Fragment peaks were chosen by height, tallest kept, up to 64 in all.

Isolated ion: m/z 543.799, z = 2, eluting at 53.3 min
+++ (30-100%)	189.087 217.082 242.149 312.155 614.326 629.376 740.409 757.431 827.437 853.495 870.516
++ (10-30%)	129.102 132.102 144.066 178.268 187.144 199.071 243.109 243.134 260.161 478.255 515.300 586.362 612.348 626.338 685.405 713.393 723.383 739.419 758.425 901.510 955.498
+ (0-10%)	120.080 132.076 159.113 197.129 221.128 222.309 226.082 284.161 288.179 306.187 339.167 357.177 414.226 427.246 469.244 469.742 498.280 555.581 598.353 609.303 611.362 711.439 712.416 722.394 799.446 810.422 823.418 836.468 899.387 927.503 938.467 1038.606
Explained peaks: 132.10 -> y1 | 260.16 -> y2 | 629.38 -> y5 | 757.43 -> y6 | 870.52 -> y7 | 217.08 -> b2 | 614.33 -> b5 | 713.39 -> b6 | 827.44 -> b7 | 414.23 -> b7(2+) | 955.50 -> b8 | 478.26 -> b8(2+) | 242.15 -> y2-18 | 243.13 -> y2-17 | 357.18 -> y3-17 | 612.35 -> y5-17 | 740.41 -> y6-17 | 853.50 -> y7-17 | 427.25 -> y7-17(2+) | 199.07 -> b2-18 | 312.16 -> b3-18 | 810.42 -> b7-17 | 938.47 -> b8-17 | 469.24 -> b8-18(2+) | 469.74 -> b8-17(2+) | 189.09 -> a2 | 685.41 -> a6 | 799.45 -> a7 | 927.50 -> a8 | 243.11 -> int. NQ | 498.28 -> int. QRVN
Leading candidate: DTLQRVNQL, very strong
Modified residues: none; Matched intensity: 72%; Backbone bonds with an ion: 7 of 8; Protein: CCAAT/enhancer-binding protein gamma (CEBPG, P53567); Organism: Homo sapiens; Precursor neutral mass: 1085.583 Da

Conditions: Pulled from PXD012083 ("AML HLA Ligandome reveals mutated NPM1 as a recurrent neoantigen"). Species sampled: Homo sapiens. The sample: clinical group: acute myeloid leukemia; extract: HLA-bound peptides (immunoprecipitation). Undigested sample; no protease applied. Fragmentation mode: HCD.